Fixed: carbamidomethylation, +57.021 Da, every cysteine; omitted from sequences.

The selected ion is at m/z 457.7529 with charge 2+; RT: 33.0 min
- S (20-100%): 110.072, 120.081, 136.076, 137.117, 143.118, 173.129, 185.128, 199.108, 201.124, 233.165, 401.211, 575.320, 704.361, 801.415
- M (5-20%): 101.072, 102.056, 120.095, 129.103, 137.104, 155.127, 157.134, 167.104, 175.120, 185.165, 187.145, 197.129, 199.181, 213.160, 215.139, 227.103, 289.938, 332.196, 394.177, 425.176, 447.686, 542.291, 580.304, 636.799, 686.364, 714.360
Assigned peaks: y(1) (185.13), y(4) (575.32), y(5) (704.36), y(6) (801.42), y(6)++ (401.21), imm. E (102.06), imm. Y (136.08)
Putative peptide: IPENIYR(+10)
Posterior probability: 99%
Mods: a heavy SILAC label on R7 | Elemental formula: C35[13C]6H65N7[15N]4O12 | Calculated mass: 913.4897 Da | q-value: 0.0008 | Source protein: Leucine-rich PPR motif-containing protein, mitochondrial (LRPPRC, P42704) | Observed mass: 913.491 Da

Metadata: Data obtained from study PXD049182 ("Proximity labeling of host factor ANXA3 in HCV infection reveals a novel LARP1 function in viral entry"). Proteins were subjected to digestion with trypsin. Fragment spectra were generated by HCD and measured on Q Exactive.